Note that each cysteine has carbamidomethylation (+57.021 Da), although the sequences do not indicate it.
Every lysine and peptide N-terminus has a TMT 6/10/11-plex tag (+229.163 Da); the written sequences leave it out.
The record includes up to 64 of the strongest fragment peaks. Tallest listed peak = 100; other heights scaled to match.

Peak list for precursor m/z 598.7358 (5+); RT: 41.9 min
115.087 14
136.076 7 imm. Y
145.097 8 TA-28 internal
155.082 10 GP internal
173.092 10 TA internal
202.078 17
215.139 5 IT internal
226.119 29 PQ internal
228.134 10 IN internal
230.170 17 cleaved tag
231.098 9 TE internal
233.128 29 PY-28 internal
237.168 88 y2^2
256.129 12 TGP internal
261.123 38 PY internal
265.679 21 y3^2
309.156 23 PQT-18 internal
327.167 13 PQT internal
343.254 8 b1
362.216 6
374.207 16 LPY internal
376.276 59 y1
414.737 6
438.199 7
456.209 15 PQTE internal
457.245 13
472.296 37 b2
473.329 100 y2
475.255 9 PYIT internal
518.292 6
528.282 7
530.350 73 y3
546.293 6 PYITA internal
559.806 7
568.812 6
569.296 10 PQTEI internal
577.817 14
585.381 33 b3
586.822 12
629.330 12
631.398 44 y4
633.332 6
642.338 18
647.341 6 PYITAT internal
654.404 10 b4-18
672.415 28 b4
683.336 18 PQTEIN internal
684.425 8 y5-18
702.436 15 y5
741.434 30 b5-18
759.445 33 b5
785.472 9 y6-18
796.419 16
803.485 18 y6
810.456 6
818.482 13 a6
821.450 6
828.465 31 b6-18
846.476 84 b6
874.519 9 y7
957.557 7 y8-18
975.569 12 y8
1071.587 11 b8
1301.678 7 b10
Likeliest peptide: IELSSSPQTEINLPYITATATGPK
Probability: 99%
Could also be: -
Modified residues: only the fixed ones; Monoisotopic mass: 2988.6425 Da; Precursor mass error: +0.0 ppm; Matched intensity: 86%; Bond coverage: 16 of 23; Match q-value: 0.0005; Measured neutral mass: 2988.643 Da; Order not shown by the fragments: P7-Q8, T9-E10, I11-I16

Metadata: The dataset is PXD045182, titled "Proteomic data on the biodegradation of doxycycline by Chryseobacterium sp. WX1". Species sampled: Chryseobacterium sp. P567. Proteins were digested with trypsin. Measured on Orbitrap Exploris 480 (HCD).